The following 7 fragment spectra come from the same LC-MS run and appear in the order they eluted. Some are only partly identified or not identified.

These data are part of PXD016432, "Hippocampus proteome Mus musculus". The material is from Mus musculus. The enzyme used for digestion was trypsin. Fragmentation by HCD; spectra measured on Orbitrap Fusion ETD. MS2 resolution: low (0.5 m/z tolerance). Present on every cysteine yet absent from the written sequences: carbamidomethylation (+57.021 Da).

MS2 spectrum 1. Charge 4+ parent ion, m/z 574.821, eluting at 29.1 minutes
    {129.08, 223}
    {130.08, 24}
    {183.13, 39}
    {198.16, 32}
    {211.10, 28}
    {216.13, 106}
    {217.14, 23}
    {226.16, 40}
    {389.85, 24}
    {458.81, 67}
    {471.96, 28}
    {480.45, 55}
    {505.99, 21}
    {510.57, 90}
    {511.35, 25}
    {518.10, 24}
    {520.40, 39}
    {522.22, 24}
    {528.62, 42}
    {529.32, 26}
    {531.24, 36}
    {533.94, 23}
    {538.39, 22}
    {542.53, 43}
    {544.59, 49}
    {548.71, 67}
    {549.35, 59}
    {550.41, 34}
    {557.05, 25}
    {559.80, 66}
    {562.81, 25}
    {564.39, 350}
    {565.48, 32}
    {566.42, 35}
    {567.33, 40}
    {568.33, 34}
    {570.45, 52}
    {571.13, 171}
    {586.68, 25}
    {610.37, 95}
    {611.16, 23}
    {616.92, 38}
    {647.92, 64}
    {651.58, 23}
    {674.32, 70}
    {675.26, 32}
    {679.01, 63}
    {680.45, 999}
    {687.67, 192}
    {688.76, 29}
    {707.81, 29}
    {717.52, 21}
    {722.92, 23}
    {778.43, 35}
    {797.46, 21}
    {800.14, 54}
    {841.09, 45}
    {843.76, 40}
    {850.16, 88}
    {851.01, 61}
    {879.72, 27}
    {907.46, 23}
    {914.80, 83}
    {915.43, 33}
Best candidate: unknown

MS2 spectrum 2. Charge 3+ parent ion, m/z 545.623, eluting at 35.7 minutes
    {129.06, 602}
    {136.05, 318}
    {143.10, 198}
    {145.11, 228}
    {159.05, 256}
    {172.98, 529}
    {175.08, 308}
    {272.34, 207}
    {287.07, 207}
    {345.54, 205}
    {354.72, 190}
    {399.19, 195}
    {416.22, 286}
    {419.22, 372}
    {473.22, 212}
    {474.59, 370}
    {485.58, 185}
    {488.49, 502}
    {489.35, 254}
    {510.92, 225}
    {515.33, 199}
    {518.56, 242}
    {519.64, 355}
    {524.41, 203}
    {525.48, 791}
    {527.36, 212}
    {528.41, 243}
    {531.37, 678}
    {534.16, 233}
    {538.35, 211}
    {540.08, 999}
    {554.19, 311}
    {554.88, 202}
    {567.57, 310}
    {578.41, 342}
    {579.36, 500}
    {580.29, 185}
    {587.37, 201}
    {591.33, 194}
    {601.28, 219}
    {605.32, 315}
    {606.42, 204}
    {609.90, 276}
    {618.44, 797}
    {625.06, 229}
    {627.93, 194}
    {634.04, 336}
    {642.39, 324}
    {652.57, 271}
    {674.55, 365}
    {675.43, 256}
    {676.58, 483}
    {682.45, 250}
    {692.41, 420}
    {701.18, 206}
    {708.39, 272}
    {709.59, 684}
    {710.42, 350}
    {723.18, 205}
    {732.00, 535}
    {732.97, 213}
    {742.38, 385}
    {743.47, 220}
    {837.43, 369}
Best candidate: [Carbamyl]-ENLKAAQEEYIKR [90%]
PTMs: carbamylation on the N-terminus | Backbone bonds with an ion: 9 of 12 | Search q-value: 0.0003
Identified fragments:
136.05 imm. Y
145.11 a1+
172.98 b1+
175.08 y1+
287.07 b2+
354.72 y5++
416.22 y3+
419.22 y6++
488.49 y12+++
528.41 b4+
554.19 y9++
579.36 y4+
580.29 y4+ 13C
601.28 b10-H2O++
618.44 y10++
708.39 y5+
732.00 y12++
837.43 y6+

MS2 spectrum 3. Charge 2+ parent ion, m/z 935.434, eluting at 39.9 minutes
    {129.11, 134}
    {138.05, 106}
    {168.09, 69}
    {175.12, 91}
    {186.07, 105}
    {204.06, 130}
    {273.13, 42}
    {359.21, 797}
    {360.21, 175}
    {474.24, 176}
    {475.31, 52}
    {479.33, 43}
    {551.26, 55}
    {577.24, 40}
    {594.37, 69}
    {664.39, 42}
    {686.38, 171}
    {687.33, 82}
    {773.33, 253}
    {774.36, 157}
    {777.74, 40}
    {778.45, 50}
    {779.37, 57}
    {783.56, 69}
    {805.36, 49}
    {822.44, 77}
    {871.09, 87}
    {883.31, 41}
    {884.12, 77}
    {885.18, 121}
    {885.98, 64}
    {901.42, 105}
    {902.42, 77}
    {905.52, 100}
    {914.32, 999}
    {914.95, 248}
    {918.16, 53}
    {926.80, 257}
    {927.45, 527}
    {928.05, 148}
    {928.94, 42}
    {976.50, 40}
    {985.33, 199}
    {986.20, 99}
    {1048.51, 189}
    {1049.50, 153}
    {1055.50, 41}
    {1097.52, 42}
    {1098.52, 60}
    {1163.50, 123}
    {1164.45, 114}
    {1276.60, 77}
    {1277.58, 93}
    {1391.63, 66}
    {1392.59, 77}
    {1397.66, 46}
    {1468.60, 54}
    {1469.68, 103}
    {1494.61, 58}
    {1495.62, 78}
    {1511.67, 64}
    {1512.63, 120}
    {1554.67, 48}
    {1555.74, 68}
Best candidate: [Carbamyl]-SGKYDLDFKSPDDPSR [85%]
PTMs: carbamylation on the N-terminus | Backbone bonds with an ion: 11 of 15 | Taxon: Mus musculus
Identified fragments:
175.12 y1+
359.21 y3+
360.21 y3+ 13C
474.24 y4+
475.31 y4+ 13C
479.33 b4+
577.24 b5-NH3+
594.37 b5+
686.38 y6+
687.33 y6+ 13C
773.33 y7+
774.36 y7+ 13C
805.36 b7-NH3+
822.44 b7+
901.42 y8+
902.42 y8+ 13C
1048.51 y9+
1049.50 y9+ 13C
1097.52 b9+
1163.50 y10+
1164.45 y10+ 13C
1276.60 y11+
1391.63 y12+
1494.61 b13-NH3+
1511.67 b13+
1554.67 y13+

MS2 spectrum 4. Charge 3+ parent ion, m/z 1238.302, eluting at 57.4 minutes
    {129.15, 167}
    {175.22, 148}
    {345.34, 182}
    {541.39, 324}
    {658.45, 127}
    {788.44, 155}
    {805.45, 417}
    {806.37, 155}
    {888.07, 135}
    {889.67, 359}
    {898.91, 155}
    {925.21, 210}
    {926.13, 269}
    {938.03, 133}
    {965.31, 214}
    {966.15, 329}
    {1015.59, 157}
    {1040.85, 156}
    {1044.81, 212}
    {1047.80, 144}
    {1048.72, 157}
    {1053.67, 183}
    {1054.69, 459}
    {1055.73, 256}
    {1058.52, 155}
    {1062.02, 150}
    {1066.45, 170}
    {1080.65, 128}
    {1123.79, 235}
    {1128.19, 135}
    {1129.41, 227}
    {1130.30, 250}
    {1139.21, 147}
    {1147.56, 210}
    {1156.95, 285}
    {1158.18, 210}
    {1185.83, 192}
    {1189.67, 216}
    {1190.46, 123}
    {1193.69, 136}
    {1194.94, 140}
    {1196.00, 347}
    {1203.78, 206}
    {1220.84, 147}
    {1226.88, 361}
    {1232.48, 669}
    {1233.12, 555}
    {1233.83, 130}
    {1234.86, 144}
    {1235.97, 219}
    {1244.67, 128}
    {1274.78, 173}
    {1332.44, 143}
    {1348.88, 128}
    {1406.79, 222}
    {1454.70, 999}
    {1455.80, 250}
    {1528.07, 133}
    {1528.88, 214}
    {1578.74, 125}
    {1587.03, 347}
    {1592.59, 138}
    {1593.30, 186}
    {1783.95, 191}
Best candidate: KLGTEEFPLIDQTFYPN[Deamidated]HKEMLSSTTYPVVVK [30%] or KLGTEEFPLIDQ[Deamidated]TFYPNHKEMLSSTTYPVVVK [15%]
The peaks do not settle the modification site.
Identified fragments (best match):
129.15 y1-H2O+
345.34 y3+
541.39 y5+
658.45 b6+
788.44 b7-NH3+ or y7-NH3+
805.45 y7+ or b7+
938.03 y24+++
966.15 y17++
1015.59 b9+
1047.80 y18++
1066.45 b18++
1080.65 y10+
1123.79 b29+++
1139.21 y29+++
1156.95 b30+++
1189.67 b31+++ or y31-H2O+++
1193.69 y11+
1194.94 b20++
1196.00 y31+++
1232.48 parent-H2O+++
1235.97 y21++
1454.70 b25++ or y25++
1587.03 b27++
1783.95 b31++ or y31-H2O++

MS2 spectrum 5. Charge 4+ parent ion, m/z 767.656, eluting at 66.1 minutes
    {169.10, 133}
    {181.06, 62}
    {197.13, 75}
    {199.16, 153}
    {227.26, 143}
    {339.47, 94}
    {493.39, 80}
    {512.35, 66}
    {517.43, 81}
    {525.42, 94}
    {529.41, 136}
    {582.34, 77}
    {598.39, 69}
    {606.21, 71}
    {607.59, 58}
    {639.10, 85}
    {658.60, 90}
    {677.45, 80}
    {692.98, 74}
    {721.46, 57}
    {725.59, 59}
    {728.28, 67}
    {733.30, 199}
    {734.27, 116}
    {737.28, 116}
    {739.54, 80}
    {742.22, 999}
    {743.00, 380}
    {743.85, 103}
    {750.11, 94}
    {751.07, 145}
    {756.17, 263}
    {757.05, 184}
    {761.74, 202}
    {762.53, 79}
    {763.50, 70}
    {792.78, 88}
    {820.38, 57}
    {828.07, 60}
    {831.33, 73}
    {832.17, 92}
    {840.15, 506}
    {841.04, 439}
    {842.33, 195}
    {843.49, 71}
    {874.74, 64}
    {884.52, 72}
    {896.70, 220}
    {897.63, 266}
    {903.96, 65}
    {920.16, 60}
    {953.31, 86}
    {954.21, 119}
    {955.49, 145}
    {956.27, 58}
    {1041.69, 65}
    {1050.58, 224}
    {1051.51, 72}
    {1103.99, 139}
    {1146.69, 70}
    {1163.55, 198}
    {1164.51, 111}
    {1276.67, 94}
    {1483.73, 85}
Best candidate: [Carbamyl]-HIAQLAGNSDLILPVPAFNVINGGSHAGNK [30%]
Identified fragments:
181.06 b1+
339.47 b6++
493.39 b4+
582.34 b11++
606.21 b5+
639.10 b12++
677.45 b6+
733.30 y15-NH3++ or y15-H2O++
742.22 y15++
820.38 a8+
840.15 y17++
842.33 b16++
896.70 y18++
953.31 y19++
954.21 y10+
1050.58 b10+
1051.51 b10+ 13C
1163.55 b11+
1164.51 b11+ 13C
1276.67 b12+

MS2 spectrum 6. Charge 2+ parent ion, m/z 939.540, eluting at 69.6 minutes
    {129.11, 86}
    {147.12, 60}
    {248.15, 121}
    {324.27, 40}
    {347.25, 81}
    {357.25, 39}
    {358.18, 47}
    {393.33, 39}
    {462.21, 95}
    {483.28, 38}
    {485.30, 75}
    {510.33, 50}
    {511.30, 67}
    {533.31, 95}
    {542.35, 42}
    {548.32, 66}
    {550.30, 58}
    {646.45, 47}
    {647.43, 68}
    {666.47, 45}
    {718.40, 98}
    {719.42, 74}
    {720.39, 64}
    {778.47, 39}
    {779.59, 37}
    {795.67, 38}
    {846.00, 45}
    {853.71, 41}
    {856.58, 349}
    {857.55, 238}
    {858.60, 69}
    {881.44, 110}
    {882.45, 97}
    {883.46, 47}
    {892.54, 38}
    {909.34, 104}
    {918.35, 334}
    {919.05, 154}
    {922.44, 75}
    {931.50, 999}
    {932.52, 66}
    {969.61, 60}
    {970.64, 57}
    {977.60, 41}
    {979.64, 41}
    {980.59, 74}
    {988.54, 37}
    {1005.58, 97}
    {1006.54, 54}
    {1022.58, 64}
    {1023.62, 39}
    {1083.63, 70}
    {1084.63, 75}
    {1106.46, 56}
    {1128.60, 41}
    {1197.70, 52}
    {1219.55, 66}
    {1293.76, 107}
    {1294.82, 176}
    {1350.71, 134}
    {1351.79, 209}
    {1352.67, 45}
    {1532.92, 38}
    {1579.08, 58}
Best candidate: K[Carbamyl]EGGLGPLNIPLLADVTK [75%] or [Carbamyl]-KEGGLGPLNIPLLADVTK [10%]
The peaks do not settle the modification site.
Taxon: Mus musculus
Identified fragments (best match):
129.11 y1-H2O+
147.12 y1+
248.15 y2+
347.25 y3+
358.18 b3+
462.21 y4+
485.30 y9++
510.33 b5-H2O+
511.30 b5-NH3+
533.31 y5+
542.35 y10++
646.45 y6+
647.43 y12++
778.47 b8-NH3+
856.58 y8+
857.55 y8+ 13C
881.44 a9+
892.54 b9-NH3+
909.34 b9+
931.50 parent-NH3++
969.61 y9+
1005.58 b10-NH3+
1006.54 b10-NH3+ 13C
1022.58 b10+
1023.62 b10+ 13C
1083.63 y10+
1293.76 y12+
1350.71 y13+

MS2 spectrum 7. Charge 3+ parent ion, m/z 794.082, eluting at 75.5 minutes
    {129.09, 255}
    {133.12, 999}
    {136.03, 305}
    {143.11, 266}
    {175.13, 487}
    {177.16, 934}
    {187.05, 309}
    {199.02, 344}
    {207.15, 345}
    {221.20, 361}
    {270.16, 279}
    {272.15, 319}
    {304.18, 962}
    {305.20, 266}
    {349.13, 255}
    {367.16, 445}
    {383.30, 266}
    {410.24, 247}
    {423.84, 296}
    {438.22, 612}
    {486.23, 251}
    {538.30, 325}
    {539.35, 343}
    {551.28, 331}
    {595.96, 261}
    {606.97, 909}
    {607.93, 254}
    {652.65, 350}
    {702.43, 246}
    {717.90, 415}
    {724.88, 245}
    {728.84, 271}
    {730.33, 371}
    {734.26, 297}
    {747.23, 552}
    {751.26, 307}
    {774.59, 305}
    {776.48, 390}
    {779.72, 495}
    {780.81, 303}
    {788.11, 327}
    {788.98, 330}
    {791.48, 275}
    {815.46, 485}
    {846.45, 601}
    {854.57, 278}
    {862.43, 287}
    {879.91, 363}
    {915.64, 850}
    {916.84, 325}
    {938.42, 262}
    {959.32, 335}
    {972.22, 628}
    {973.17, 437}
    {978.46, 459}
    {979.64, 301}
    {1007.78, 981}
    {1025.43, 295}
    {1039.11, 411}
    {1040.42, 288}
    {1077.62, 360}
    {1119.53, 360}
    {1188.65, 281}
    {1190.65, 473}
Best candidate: [Carbamyl]-VSHALAEGLGVIACIGEKLDER [75%]
Identified fragments:
143.11 b1+
175.13 y1+
304.18 y2+
349.13 b3-H2O+
367.16 b3+
410.24 a4+
423.84 y7++
438.22 b4+
539.35 b11++
551.28 b5+
595.96 b12++ or y10++
652.65 y11++
717.90 y20+++
730.33 y13++
788.11 parent-H2O+++
815.46 y15++
846.45 y7+
879.91 y16++
915.64 y17++
972.22 y18++
978.46 b10+
979.64 b10+ 13C
1007.78 y19++
1039.11 b20++
1077.62 b11+
1119.53 y9+
1190.65 y10+ or b12+